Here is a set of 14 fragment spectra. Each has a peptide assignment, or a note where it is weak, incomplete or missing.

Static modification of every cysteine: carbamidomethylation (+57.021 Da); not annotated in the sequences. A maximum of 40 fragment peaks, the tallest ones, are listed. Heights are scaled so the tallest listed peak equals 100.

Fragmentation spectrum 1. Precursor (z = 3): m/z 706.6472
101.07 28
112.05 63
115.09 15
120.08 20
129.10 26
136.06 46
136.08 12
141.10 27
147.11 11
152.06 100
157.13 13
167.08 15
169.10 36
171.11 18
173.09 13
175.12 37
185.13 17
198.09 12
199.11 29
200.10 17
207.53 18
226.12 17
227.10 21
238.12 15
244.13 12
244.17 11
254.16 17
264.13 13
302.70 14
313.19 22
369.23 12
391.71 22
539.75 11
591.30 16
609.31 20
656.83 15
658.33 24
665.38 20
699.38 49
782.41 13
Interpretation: IAQMVAASST(+79.97)PTT(+79.97)PNALER - uncertain; else IAQMVAASS(+79.97)TPTT(+79.97)PNALER - outside chance; else IAQMVAAS(+79.97)STPTT(+79.97)PNALER - outside chance
The site of the modification is ambiguous.
Peak annotations for the first candidate: 699.38 [y6+], 175.12 [y1+], 101.07 [Q immonium], 313.19 [b3+], 391.71 [y7-H3PO4++], 185.13 [b2+], 157.13 [a2+], 782.41 [y7-H3PO4+], 539.75 [y9++]

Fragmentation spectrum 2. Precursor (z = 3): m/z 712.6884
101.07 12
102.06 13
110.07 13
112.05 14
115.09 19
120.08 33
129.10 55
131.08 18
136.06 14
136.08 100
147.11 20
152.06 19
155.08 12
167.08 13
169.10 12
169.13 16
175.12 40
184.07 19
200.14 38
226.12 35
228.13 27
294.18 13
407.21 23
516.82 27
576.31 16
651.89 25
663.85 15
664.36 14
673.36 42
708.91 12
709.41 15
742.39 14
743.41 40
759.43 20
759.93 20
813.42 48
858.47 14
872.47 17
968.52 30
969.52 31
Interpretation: NLLKNEGEGLGVAS(+79.97)PGTTAAR via the M+1 peak - probable
Monoisotopic mass: 2134.0420 Da; Explained intensity: 30%
Peak annotations: 813.42 [y9-H3PO4+], 673.36 [y7+], 175.12 [y1+], 200.14 [a2+], 969.52 [y11-H3PO4+], 228.13 [b2+], 407.21 [y9-H3PO4++], 576.31 [y6+], 742.39 [y8-H3PO4+], 102.06 [E immonium]

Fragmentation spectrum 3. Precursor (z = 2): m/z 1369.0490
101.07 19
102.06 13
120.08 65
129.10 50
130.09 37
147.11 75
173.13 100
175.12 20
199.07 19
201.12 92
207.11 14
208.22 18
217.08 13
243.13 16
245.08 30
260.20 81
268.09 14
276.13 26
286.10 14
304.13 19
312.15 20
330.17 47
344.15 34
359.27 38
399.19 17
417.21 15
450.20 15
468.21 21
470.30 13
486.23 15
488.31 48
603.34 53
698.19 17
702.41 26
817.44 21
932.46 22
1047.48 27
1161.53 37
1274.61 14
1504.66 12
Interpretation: SLESSFQS(+79.97)DGDDDLNDDDVDEVIK - probable; else SLESS(+79.97)FQSDGDDDLNDDDVDEVIK - outside chance; else SLES(+79.97)SFQSDGDDDLNDDDVDEVIK - outside chance
The site of the modification is ambiguous.
Monoisotopic mass: 2736.0811 Da; Error: +0.9 ppm; Explained intensity: 87%
Peak annotations for the first candidate: 173.13 [a2+], 201.12 [b2+], 260.20 [y2+], 147.11 [y1+], 120.08 [F immonium], 603.34 [y5+], 129.10 [y1-H2O+], 488.31 [y4+], 330.17 [b3+], 359.27 [y3+], 130.09 [y1-NH3+], 1161.53 [y10+], 344.15 [int. DDL], 245.08 [int. DE], 1047.48 [y9+], 702.41 [y6+], 276.13 [int. FQ], 932.46 [y8+], 817.44 [y7+], 312.15 [b3-H2O+], 199.07 [int. ES-H2O], 101.07 [Q immonium], 399.19 [b4-H2O+], 243.13 [int. LE], 450.20 [int. SSFQ], 1274.61 [y11+], 470.30 [y4-H2O+], 217.08 [int. ES], 102.06 [E immonium], 1504.66 [y13+]

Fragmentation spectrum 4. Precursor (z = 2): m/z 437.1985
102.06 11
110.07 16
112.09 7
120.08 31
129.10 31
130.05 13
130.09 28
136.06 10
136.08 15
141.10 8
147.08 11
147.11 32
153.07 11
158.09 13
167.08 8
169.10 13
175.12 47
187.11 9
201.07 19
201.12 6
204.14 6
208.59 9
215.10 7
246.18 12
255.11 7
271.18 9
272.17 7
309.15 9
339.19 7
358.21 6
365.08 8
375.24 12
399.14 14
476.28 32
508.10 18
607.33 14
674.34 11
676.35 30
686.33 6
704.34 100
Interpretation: VS(+79.97)MTSLR - secure
Monoisotopic mass: 872.3827 Da; Error: -0.3 ppm; Explained intensity: 28%
Peak annotations: 175.12 [y1+], 476.28 [y4+], 676.35 [y6-H3PO4+], 607.33 [y5+], 158.09 [y1-NH3+], 169.10 [b2-H3PO4+], 375.24 [y3+], 271.18 [y2-NH3+], 112.09 [R-NH3 immonium], 358.21 [y3-NH3+]

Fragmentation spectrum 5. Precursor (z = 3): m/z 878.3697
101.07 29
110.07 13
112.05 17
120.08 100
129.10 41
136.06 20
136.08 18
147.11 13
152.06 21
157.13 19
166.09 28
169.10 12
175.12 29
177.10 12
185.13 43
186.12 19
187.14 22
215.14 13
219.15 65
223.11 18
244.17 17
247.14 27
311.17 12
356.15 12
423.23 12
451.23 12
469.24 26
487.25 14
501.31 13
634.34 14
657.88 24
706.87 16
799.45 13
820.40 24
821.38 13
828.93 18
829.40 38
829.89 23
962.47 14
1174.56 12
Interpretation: FVAGDDNEDGSKGS(+79.97)PDAAGESGPFAR - uncertain; else FVAGDDNEDGS(+79.97)KGSPDAAGESGPFAR - outside chance
The site of the modification is ambiguous.
Peak annotations for the first candidate: 120.08 [F immonium], 219.15 [a2+], 175.12 [y1+], 247.14 [b2+], 820.40 [y8+], 634.34 [y6+], 962.47 [y10+], 1174.56 [y12+]

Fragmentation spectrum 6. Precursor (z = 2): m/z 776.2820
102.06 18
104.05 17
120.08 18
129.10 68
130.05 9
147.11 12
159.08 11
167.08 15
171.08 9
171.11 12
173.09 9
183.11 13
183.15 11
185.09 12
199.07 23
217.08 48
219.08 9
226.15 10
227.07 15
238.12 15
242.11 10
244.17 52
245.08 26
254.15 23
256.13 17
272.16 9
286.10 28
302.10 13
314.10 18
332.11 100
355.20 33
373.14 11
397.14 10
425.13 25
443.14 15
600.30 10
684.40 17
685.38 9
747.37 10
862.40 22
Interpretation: KVADDAFDMEDS(+79.97)E - probable
Monoisotopic mass: 1550.5484 Da; Error: +0.7 ppm; Explained intensity: 34%
Peak annotations: 332.11 [y3-H3PO4+], 217.08 [y2-H3PO4+], 862.40 [b8+], 120.08 [F immonium], 102.06 [E immonium], 104.05 [M immonium], 302.10 [int. ADD], 373.14 [int. ADDA], 747.37 [b7+], 600.30 [b6+], 130.05 [y1-H2O+]

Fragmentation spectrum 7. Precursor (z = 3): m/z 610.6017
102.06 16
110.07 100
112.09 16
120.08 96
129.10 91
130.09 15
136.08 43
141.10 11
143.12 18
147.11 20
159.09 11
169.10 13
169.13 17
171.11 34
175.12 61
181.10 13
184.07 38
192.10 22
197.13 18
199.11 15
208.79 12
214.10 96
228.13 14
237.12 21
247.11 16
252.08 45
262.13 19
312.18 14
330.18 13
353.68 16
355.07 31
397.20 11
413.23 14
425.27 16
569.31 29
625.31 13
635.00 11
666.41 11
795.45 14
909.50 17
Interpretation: RPLSDHSSTGS(+79.97)PDHTR - uncertain; else RPLSDHSST(+79.97)GSPDHTR - outside chance; else RPLSDHSS(+79.97)TGSPDHTR - outside chance
The site of the modification is ambiguous.
Peak annotations for the first candidate: 110.07 [H immonium], 175.12 [y1+], 569.31 [b5+], 353.68 [b6++], 112.09 [R-NH3 immonium], 413.23 [y3+], 625.31 [y5+], 397.20 [b7++]

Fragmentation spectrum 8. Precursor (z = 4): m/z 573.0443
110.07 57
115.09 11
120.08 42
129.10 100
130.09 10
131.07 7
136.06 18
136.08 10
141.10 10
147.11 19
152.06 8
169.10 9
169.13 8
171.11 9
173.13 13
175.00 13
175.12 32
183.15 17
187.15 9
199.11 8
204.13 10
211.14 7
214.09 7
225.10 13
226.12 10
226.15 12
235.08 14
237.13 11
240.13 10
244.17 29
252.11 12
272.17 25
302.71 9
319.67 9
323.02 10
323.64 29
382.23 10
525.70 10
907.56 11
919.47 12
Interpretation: RRS(+79.97)PS(+79.97)PASSPAKPIEKPVPK - favoured; else RRS(+79.97)PSPASS(+79.97)PAKPIEKPVPK - outside chance
The site of the modification is ambiguous.
Peak annotations for the first candidate: 129.10 [y1-H2O+], 244.17 [y2+], 323.64 [b5-H3PO4++], 147.11 [y1+], 226.15 [y2-H2O+], 907.56 [y8+], 382.23 [b3-H3PO4+], 130.09 [y1-NH3+]

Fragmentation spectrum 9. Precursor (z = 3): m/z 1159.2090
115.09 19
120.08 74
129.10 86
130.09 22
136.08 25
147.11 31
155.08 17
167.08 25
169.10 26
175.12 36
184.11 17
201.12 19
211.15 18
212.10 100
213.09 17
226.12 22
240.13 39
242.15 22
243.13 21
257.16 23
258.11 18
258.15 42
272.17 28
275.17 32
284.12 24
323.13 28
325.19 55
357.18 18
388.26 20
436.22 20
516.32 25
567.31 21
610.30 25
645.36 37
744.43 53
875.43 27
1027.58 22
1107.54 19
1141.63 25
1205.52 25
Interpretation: KSNPNS(+79.97)PATVEPNLLEADFDDGGPSVVEQIQK - favoured; else KS(+79.97)NPNSPATVEPNLLEADFDDGGPSVVEQIQK - outside chance; else KSNPNSPAT(+79.97)VEPNLLEADFDDGGPSVVEQIQK - outside chance
The site of the modification is ambiguous.
Peak annotations for the first candidate: 212.10 [int. GGP], 129.10 [y1-H2O+], 120.08 [F immonium], 325.19 [int. PNL], 744.43 [y6+], 258.15 [y2-NH3+], 645.36 [y5+], 275.17 [y2+], 147.11 [y1+], 1205.52 [b11+], 516.32 [y4+], 610.30 [b6-H3PO4+], 1141.63 [y11+], 257.16 [y2-H2O+], 130.09 [y1-NH3+], 1027.58 [y9+], 567.31 [int. PNLLE], 388.26 [y3+], 1107.54 [b11-H3PO4+], 357.18 [int. VEQ]

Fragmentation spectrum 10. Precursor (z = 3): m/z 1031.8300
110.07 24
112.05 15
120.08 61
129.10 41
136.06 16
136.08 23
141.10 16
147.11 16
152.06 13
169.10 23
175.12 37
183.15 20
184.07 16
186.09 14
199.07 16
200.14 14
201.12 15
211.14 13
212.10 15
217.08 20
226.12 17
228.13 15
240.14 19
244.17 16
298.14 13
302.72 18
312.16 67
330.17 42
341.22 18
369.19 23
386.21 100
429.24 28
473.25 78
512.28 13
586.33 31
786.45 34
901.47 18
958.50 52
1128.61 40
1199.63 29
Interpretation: DTLVTNPYEDAS(+79.97)PIANLAGLGDSLLSPGGR - favoured; else DTLVTNPY(+79.97)EDASPIANLAGLGDSLLSPGGR - outside chance
The site of the modification is ambiguous.
Peak annotations for the first candidate: 386.21 [y4+], 473.25 [y5+], 312.16 [b3-H2O+], 958.50 [y10+], 330.17 [b3+], 1128.61 [y12+], 175.12 [y1+], 786.45 [y8+], 586.33 [y6+], 1199.63 [y13+], 429.24 [b4+], 369.19 [y4-NH3+], 136.08 [Y immonium], 183.15 [int. PI-CO], 217.08 [b2+], 901.47 [y9+], 199.07 [b2-H2O+], 201.12 [int. VT], 212.10 [int. NP], 228.13 [int. NL], 186.09 [int. AN], 200.14 [int. NL-CO], 211.14 [int. PI], 512.28 [b5-H2O+]

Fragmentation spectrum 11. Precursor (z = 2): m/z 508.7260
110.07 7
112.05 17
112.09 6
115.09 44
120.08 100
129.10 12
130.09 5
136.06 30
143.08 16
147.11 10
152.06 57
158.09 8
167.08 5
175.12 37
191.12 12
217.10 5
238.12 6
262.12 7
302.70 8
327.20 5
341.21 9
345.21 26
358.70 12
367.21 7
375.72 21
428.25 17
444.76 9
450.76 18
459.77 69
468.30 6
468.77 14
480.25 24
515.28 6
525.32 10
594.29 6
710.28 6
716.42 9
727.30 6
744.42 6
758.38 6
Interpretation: AAFNST(+79.97)PTK - probable; else AAFNS(+79.97)TPTK - outside chance
The site of the modification is ambiguous.
Monoisotopic mass: 1015.4376 Da; Error: -0.1 ppm; Explained intensity: 37%
Peak annotations for the first candidate: 120.08 [F immonium], 115.09 [a2+], 345.21 [y3+], 428.25 [y4-H3PO4+], 143.08 [b2+], 129.10 [y1-H2O+], 147.11 [y1+], 727.30 [y6+], 515.28 [y5-H3PO4+], 710.28 [y6-NH3+], 130.09 [y1-NH3+], 327.20 [y3-H2O+]

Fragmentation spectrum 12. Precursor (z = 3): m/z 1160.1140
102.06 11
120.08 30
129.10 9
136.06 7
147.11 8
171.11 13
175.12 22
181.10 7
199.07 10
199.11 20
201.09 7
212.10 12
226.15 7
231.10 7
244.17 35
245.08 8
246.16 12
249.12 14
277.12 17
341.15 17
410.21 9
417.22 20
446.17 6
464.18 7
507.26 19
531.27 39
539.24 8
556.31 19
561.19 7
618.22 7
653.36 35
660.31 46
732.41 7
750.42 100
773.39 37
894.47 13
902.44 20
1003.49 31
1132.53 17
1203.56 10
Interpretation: FEPT(+79.97)PNESAEDMEEEDESEAETEIENGNAR - uncertain; else FEPTPNESAEDMEEEDES(+79.97)EAETEIENGNAR - outside chance; else FEPTPNES(+79.97)AEDMEEEDESEAETEIENGNAR - outside chance
The site of the modification is ambiguous.
Peak annotations for the first candidate: 660.31 [y6+], 531.27 [y5+], 773.39 [y7+], 1003.49 [y9+], 120.08 [F immonium], 175.12 [y1+], 902.44 [y8+], 417.22 [y4+], 1132.53 [y10+], 277.12 [b2+], 341.15 [int. PNE], 249.12 [a2+], 212.10 [int. PN], 246.16 [y2+], 102.06 [E immonium], 1203.56 [y11+], 245.08 [int. ED], 231.10 [int. ET], 201.09 [int. AE]

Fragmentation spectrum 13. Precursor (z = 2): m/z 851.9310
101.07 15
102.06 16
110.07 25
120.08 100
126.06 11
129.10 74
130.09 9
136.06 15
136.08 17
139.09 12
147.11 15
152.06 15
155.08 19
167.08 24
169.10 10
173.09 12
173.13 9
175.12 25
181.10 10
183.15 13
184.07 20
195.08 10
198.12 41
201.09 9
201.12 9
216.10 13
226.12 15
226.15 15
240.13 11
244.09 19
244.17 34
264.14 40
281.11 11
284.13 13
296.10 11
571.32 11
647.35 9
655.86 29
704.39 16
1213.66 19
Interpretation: KS(+79.97)PPPILYHTSGTPK - probable
Monoisotopic mass: 1701.8491 Da; Error: -1.0 ppm; Explained intensity: 39%
Peak annotations: 129.10 [y1-H2O+], 198.12 [b2-H3PO4+], 244.17 [y2+], 655.86 [y12++], 110.07 [H immonium], 1213.66 [y11+], 136.08 [Y immonium], 704.39 [y13++], 226.15 [y2-H2O+], 147.11 [y1+], 296.10 [b2+], 130.09 [y1-NH3+], 647.35 [y12-NH3++]

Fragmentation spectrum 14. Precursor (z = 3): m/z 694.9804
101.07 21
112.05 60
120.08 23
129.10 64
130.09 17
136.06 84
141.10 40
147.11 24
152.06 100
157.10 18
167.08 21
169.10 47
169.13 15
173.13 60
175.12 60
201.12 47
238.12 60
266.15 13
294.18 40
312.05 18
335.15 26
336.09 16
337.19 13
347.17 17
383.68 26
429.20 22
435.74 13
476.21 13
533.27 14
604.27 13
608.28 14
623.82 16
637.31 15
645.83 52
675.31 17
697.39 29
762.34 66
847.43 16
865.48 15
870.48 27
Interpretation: SLVNTPGTPSS(+79.97)TVSAQEGDR - outside chance; else SLVNTPGTPS(+79.97)STVSAQEGDR - outside chance; else SLVNT(+79.97)PGTPSSTVSAQEGDR - outside chance; else SLVNTPGTPSST(+79.97)VSAQEGDR - outside chance
The site of the modification is ambiguous.
Peak annotations for the first candidate: 762.34 [y7+], 173.13 [a2+], 175.12 [y1+], 201.12 [b2+], 101.07 [Q immonium], 675.31 [y6+], 347.17 [y3+], 608.28 [y12-H3PO4++], 476.21 [y4+], 604.27 [y5+]

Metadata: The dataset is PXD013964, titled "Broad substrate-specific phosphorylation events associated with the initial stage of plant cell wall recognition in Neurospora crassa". Species sampled: Neurospora crassa. Protease: trypsin. The peptides were measured on Q Exactive.